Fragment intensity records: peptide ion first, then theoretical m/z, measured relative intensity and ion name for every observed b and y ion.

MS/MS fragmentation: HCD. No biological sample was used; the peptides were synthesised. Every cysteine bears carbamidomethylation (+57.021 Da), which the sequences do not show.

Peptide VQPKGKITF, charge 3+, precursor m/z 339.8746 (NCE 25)
395.745=100 "y7 2+"
166.086=48 "y1"
565.334=30 "y5"
228.134=25 "b2"
693.429=23 "y6"
267.134=20 "y2"
459.774=7 "y8 2+"
347.218=6 "y6 2+"
508.313=1 "y4"

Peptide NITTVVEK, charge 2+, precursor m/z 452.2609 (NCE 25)
676.388=100 "y6"
228.134=20 "b2"
575.340=10 "y5"
375.224=5 "y3"
276.155=4 "y2"
474.292=3 "y4"
147.113=2 "y1"
329.182=2 "b3"
395.239=2 "y7 2+"
789.472=2 "y7"

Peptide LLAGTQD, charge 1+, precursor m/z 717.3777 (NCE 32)
262.103=100 "y2"
227.175=82 "b2"
491.210=37 "y5"
363.151=36 "y3"
298.213=23 "b3"
355.234=16 "b4"
420.173=16 "y4"
604.294=15 "y6"
456.282=14 "b5"
584.340=4 "b6"

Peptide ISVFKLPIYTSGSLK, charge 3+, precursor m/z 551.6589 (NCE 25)
770.443=100 "y14 2+"
726.927=53 "y13 2+"
755.393=37 "y7"
965.530=37 "y9"
677.392=29 "y12 2+"
201.123=26 "b2"
592.330=26 "y6"
393.250=16 "b7 2+"
491.282=12 "y5"
575.355=11 "b5"
898.576=11 "b8"
603.858=10 "y11 2+"
1078.614=9 "y10"
378.200=8 "y7 2+"
483.269=8 "y9 2+"
688.439=8 "b6"
785.492=5 "b7"
404.250=4 "y4"
296.669=3 "y6 2+"
868.477=3 "y8"
449.792=2 "b8 2+"
531.323=2 "b9 2+"
539.811=2 "y10 2+"
1061.639=2 "b9"
147.113=1 "y1"
300.192=1 "b3"
447.260=1 "b4"
1206.709=1 "y11"

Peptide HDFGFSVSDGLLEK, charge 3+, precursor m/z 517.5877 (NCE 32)
761.404=100 "y7"
691.283=47 "b6"
457.183=37 "b4"
559.345=36 "y5"
604.251=34 "b5"
674.372=25 "y6"
253.093=23 "b2"
389.239=18 "y3"
276.155=13 "y2"
860.472=12 "y8"
147.113=10 "y1"
400.162=7 "b3"
346.145=6 "b6 2+"
947.504=6 "y9"
502.324=3 "y4"
790.352=3 "b7"
1162.516=3 "b11"

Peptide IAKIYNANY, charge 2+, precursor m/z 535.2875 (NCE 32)
182.081=100 "y1"
426.307=52 "b4"
774.451=40 "b7"
185.128=34 "b2"
296.124=32 "y2"
313.223=30 "b3"
589.371=28 "b5"
885.446=26 "y7"
703.414=25 "b6"
888.494=22 "b8"
956.484=21 "y8"
367.161=6 "y3"
387.729=6 "b7 2+"
352.211=5 "b6 2+"
481.204=3 "y4"

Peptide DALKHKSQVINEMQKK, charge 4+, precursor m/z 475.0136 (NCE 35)
147.113=100 "y1"
504.285=72 "b9 2+"
534.307=40 "y4"
187.071=36 "b2"
777.392=34 "y6"
663.349=31 "y5"
560.827=30 "b10 2+"
275.208=27 "y2"
682.370=24 "b12 2+"
602.821=22 "y10 2+"
454.751=21 "b8 2+"
617.849=21 "b11 2+"
347.206=20 "b6 2+"
403.266=18 "y3"
735.398=16 "y12 2+"
565.309=15 "b5"
495.276=14 "y8 2+"
890.476=14 "y7"
445.742=9 "y7 2+"
455.249=9 "b12 3+"

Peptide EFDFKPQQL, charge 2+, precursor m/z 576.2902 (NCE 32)
485.272=100 "y4"
875.462=52 "y7"
613.367=45 "y5"
132.102=31 "y1"
760.435=27 "y6"
260.160=24 "y2"
277.118=10 "b2"
392.145=9 "b3"
764.361=6 "b6"
892.420=6 "b7"
388.219=4 "y3"

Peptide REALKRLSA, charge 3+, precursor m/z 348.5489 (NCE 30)
357.188=100 "b3"
574.367=71 "y5"
446.272=45 "y4"
286.151=41 "b2"
377.738=40 "b6 2+"
470.272=21 "b4"
177.087=15 "y2"
477.796=15 "b8 2+"
687.451=10 "y6"
434.280=7 "b7 2+"
287.687=6 "y5 2+"
344.229=6 "y6 2+"
598.367=5 "b5"
379.748=4 "y7 2+"
299.687=3 "b5 2+"
758.488=3 "y7"
444.269=1 "y8 2+"
887.531=1 "y8"